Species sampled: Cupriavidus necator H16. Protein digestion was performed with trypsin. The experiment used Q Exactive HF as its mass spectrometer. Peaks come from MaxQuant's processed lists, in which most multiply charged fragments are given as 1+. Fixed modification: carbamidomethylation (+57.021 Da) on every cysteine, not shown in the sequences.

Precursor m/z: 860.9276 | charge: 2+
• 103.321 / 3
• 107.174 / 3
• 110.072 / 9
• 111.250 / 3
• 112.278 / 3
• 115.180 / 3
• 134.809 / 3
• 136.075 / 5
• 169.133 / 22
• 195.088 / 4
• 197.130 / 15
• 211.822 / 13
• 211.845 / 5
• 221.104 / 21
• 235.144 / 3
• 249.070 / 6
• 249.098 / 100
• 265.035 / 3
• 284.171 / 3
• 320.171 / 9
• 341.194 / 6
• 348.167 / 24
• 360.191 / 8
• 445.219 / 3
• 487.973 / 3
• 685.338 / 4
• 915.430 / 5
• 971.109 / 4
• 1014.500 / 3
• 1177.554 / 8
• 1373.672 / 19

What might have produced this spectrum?
1. [Gln->pyro-Glu]-QHVPVYVTENMVGHK [very high]

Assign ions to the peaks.
imm(H) at 110.072 | imm(Y) at 136.075 | int VP-CO at 169.133 | int GH at 195.088 | int VP at 197.130 | a2 at 221.104 | b2 at 249.098 | y2 at 284.171 | a3 at 320.171 | y3 at 341.194 | b3 at 348.167 | int PVY at 360.191 | b4 at 445.219 | y6 at 685.338 | y8 at 915.430 | y9 at 1014.500 | y10 at 1177.554 | y12 at 1373.672